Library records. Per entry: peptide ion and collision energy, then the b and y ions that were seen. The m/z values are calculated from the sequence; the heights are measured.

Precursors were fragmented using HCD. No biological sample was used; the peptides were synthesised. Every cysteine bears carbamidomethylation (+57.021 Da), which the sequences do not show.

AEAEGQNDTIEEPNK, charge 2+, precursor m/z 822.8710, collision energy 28
147.11 5 y1
201.09 69 b2
261.16 6 y2
272.12 32 b3
358.21 100 y3
401.17 16 b4
458.19 3 b5
487.25 31 y4
586.25 8 b6
594.28 3 y10²⁺
616.29 35 y5
622.79 2 y11²⁺
687.31 4 y12²⁺
700.29 4 b7
722.83 16 y13²⁺
729.38 14 y6
787.35 3 y14²⁺
815.32 4 b8
830.43 21 y7
945.45 20 y8
1029.45 6 b10
1059.50 40 y9
1158.49 4 b11
1187.55 11 y10
1244.58 63 y11
1287.53 6 b12
1373.62 14 y12
1444.66 13 y13

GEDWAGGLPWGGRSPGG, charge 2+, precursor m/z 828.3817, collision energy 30
187.07 3 b2
230.11 7 y3
302.10 7 b3
317.15 2 y4
435.71 3 y9²⁺
473.25 1 y5
488.18 3 b4
492.26 1 y10²⁺
530.27 4 y6
559.21 5 b5
587.29 13 y7
616.24 1 b6
673.26 4 b7
773.37 5 y8
786.34 7 b8
870.42 100 y9
983.51 5 y10
1040.53 8 y11
1097.55 29 y12
1168.59 14 y13
1339.62 1 b13
1354.67 1 y14
1426.65 1 b14
1469.69 1 y15

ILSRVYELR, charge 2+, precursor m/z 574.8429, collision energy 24
175.12 12 y1
227.18 4 b2
288.20 100 y2
418.24 2 y6²⁺
461.76 1 y7²⁺
470.31 2 b4
580.31 3 y4
679.38 3 y5
732.44 2 b6
861.48 83 b7
974.57 9 b8

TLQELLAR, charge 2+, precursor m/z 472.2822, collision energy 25
175.12 4 y1
215.14 37 b2
236.67 1 y4²⁺
246.16 12 y2
343.20 6 b3
359.24 12 y3
365.22 26 y6²⁺
421.76 8 y7²⁺
472.32 9 y4
585.32 2 b5
601.37 38 y5
698.41 1 b6
729.43 100 y6
842.51 2 y7

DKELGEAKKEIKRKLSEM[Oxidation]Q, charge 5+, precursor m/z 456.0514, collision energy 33
147.08 95 y1
187.09 3 b3²⁺
244.13 67 b2
272.14 2 b5²⁺
294.11 4 y2
336.66 4 b6²⁺
373.17 100 b3
486.26 18 b4
509.29 25 b13³⁺
511.96 2 y12³⁺
535.64 4 y13³⁺
543.28 14 b5
551.99 10 b14³⁺
564.80 9 b10²⁺
597.66 5 y15³⁺
635.36 6 y16³⁺
661.71 7 b17³⁺
672.32 10 b6
743.36 3 b7

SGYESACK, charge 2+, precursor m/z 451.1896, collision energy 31
145.06 22 b2
147.11 14 y1
307.14 61 y2
378.18 26 y3
379.16 6 y6²⁺
437.17 2 b4
465.21 100 y4
524.20 1 b5
594.26 97 y5
757.32 30 y6
814.34 25 y7

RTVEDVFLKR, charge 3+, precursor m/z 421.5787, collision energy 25
152.11 1 y2²⁺
175.12 10 y1
208.65 5 y3²⁺
243.64 3 b4²⁺
258.16 1 b2
282.19 43 y4²⁺
301.15 3 b5²⁺
303.21 20 y2
331.72 75 y5²⁺
350.68 2 b6²⁺
357.22 14 b3
389.23 8 y6²⁺
416.30 58 y3
424.22 1 b7²⁺
453.76 1 y7²⁺
486.27 13 b4
503.29 1 y8²⁺
544.81 1 b9²⁺
553.81 3 y9²⁺
563.37 59 y4
601.29 100 b5
662.43 3 y5
700.36 29 b6
777.46 3 y6
847.43 6 b7
906.50 1 y7
960.51 1 b8
1005.57 1 y8

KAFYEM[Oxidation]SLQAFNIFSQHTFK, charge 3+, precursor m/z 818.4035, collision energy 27
147.11 11 y1
200.14 8 b2
294.18 10 y2
347.21 6 b3
395.23 10 y3
437.19 7 b7²⁺
447.73 13 y7²⁺
493.74 4 b8²⁺
504.27 5 y8²⁺
510.27 8 b4
532.29 11 y4
557.77 19 b9²⁺
561.29 13 y9²⁺
593.28 39 b10²⁺
634.82 17 y10²⁺
639.31 10 b5
660.35 9 y5
666.82 11 b11²⁺
670.34 11 y11²⁺
723.84 18 b12²⁺
734.37 8 y12²⁺
747.38 34 y6
780.38 25 b13²⁺
786.35 7 b6
790.91 33 y13²⁺
834.43 5 y14²⁺
873.38 19 b7
894.45 100 y7
907.95 3 y15²⁺
972.47 6 y16²⁺
986.47 29 b8
1007.53 28 y8
1029.99 4 b17²⁺
1054.00 7 y17²⁺
1080.51 5 b18²⁺
1114.52 24 b9
1121.57 47 y9
1127.54 12 y18²⁺
1154.05 6 b19²⁺
1163.05 8 y19²⁺
1185.56 30 b10
1268.64 20 y10
1332.63 8 b11
1339.68 13 y11
1446.67 10 b12
1467.74 4 y12

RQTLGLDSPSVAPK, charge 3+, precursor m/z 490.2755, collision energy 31
147.11 30 y1
244.17 35 y2
250.15 3 b4²⁺
278.66 5 b5²⁺
285.17 6 b2
299.68 33 y6²⁺
315.20 19 y3
343.20 8 y7²⁺
386.21 27 b3
414.27 4 y4
499.30 26 b4
501.30 19 y5
556.32 100 b5
577.81 4 b11²⁺
598.36 54 y6
669.40 22 b6
685.39 29 y7
784.43 39 b7
800.41 28 y8
871.46 12 b8

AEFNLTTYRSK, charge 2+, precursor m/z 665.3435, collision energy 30
147.11 4 y1
201.09 44 b2
234.14 4 y2
348.16 11 b3
390.25 7 y3
434.75 3 y7²⁺
462.20 14 b4
491.77 13 y8²⁺
553.31 13 y4
565.30 48 y9²⁺
575.28 11 b5
629.82 11 y10²⁺
654.36 32 y5
676.33 1 b6
755.40 100 y6
868.49 38 y7
982.53 39 y8
1096.54 3 b9
1129.60 25 y9
1183.57 3 b10

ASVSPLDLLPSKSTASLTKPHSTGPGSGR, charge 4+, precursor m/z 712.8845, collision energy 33
159.08 32 b2
175.12 17 y1
232.14 3 y2
237.13 2 y5²⁺
258.14 14 b3
345.18 28 b4
428.21 8 y9²⁺
442.23 3 b5
461.24 3 y14³⁺
473.25 7 y5
476.73 34 y10²⁺
530.27 8 y6
540.78 9 y11²⁺
590.31 5 y18³⁺
591.30 6 y12²⁺
619.33 3 y19³⁺
631.32 13 y7
647.85 5 y13²⁺
648.36 4 b13²⁺
651.68 51 y20³⁺
670.34 4 b7
689.37 13 y21³⁺
691.36 27 y14²⁺
718.35 20 y8
726.88 12 y15²⁺
727.07 6 y22³⁺
765.41 27 y23³⁺
777.41 14 y16²⁺
777.92 6 b16²⁺
803.10 8 y24³⁺
820.92 20 y17²⁺
835.45 57 y25³⁺
855.41 10 y9
864.46 42 y26³⁺
884.97 7 y18²⁺
897.49 8 y27³⁺
928.48 10 y19²⁺
952.46 64 y10
977.01 100 y20²⁺
1033.55 14 y21²⁺
1080.55 7 y11
1147.61 8 y23²⁺
1181.60 9 y12